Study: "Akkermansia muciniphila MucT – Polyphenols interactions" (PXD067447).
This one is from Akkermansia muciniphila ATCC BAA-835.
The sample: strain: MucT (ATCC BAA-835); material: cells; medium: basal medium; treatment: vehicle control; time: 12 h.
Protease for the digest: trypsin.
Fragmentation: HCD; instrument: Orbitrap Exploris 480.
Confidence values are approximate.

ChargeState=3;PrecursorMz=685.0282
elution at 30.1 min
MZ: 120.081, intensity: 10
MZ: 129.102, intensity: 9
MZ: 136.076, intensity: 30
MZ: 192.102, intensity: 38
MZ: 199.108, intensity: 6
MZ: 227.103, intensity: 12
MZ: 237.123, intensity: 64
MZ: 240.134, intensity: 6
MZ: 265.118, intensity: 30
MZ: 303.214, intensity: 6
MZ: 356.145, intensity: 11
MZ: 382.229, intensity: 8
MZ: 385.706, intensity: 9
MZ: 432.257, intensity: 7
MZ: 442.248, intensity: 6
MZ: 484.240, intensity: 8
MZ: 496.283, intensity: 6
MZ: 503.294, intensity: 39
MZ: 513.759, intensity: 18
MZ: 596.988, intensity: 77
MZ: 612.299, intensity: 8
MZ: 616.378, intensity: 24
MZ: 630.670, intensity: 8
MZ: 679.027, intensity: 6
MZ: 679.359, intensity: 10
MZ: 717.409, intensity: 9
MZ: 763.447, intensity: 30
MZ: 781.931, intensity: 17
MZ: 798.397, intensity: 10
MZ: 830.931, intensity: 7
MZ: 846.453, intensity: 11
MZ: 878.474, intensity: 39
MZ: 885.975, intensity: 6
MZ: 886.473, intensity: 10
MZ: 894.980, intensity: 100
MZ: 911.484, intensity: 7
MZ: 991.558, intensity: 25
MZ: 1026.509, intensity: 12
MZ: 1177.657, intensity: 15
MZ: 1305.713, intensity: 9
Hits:
* YTPEEKQSVLDFIAERK: 0.99
Mods: none | Elemental formula: C92H145N23O30 | Mass error: +4.9 ppm | Share of listed intensity explained: 85% | Bonds covered: 14 of 16 | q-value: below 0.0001 | From protein: Transposase IS3/IS911 family protein (Amuc_0127, B2ULS7) | Protein positions: 13-29 | Organism: Akkermansia muciniphila | Precursor neutral mass: 2052.063 Da
Peaks accounted for: [(120.081, "imm F"), (129.102, "y1-H2O"), (136.076, "imm Y"), (199.108, "TP internal"), (227.103, "PE internal"), (237.123, "a2"), (265.118, "b2"), (303.214, "y2"), (356.145, "PEE internal"), (382.229, "y6^2+"), (432.257, "y3"), (484.240, "PEEK internal"), (496.283, "y8^2+"), (503.294, "y4"), (596.988, "y15^3+"), (612.299, "PEEKQ internal"), (616.378, "y5"), (630.670, "y16^3+"), (679.027, "precursor-H2O^3+"), (679.359, "precursor-H2O^3+ 13C"), (717.409, "y12^2+"), (763.447, "y6"), (781.931, "y13^2+"), (846.453, "y14^2+"), (878.474, "y7"), (885.975, "y15-H2O^2+"), (886.473, "y15-NH3^2+"), (894.980, "y15^2+"), (991.558, "y8"), (1177.657, "y10"), (1305.713, "y11")]